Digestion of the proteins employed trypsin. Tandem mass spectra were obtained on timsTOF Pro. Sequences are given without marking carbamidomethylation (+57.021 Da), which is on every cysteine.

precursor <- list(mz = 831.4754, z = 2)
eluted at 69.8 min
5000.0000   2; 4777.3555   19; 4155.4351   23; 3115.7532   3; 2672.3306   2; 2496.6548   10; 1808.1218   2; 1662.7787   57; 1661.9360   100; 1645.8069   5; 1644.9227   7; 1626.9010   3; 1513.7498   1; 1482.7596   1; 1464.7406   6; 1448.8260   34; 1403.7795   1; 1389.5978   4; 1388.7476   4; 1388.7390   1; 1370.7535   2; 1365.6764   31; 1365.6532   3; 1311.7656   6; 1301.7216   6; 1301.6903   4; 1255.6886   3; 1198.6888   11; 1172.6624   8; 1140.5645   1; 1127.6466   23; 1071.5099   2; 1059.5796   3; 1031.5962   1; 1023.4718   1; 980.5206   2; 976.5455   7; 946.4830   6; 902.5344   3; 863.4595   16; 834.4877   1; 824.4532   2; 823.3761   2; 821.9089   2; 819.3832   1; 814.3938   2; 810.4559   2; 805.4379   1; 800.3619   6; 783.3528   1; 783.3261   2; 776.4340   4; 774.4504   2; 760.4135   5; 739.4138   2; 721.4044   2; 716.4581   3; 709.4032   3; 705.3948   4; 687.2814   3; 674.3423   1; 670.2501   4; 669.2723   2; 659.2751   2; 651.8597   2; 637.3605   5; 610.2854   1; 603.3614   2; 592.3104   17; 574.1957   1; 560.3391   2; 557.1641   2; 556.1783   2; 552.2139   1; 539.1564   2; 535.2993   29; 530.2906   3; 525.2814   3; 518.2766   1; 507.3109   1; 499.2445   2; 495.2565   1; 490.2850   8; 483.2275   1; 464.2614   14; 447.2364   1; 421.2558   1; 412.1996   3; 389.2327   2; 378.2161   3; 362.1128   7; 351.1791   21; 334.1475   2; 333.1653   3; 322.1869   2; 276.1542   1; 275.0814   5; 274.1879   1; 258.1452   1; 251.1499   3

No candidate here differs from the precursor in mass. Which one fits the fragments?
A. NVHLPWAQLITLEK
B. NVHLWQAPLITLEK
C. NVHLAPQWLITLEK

C
The b and y ions that match come to 16 for A, 16 for B and 20 for C.

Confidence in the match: secure
Marked peaks: y2-18 at 258.1452 | y2 at 276.1542 | internal-HLA at 322.1869 | b3-18 at 333.1653 | b3-17 at 334.1475 | b3 at 351.1791 | y3 at 389.2327 | internal-PQW at 412.1996 | internal-VHLA at 421.2558 | b4-17 at 447.2364 | b4 at 464.2614 | y4 at 490.2850 | b5-17 at 518.2766 | internal-PQWL at 525.2814 | b9^2 at 530.2906 | b5 at 535.2993 | y5 at 603.3614 | b11^2 at 637.3605 | y6 at 716.4581 | internal-PQWLIT at 739.4138 | b7 at 760.4135 | y13^2 at 774.4504 | y7 at 902.5344 | b8 at 946.4830 | b9 at 1059.5796 | y9 at 1127.6466 | b10 at 1172.6624 | y10 at 1198.6888 | b11-18 at 1255.6886 | y11 at 1311.7656 | y12 at 1448.8260 | prec at 1661.9360
Another precursor seems to contribute: CNSPDLISALPNSFK, charge 2, m/z 831.91; its peaks: b2 at 275.0814 | b3 at 362.1128 | y4 at 495.2565 | b5 at 574.1957 | y5 at 592.3104 | b6 at 687.2814 | y6 at 705.3948 | y7 at 776.4340 | b7 at 800.3619 | y8 at 863.4595 | y9 at 976.5455 | b10 at 1071.5099 | y13 at 1388.7390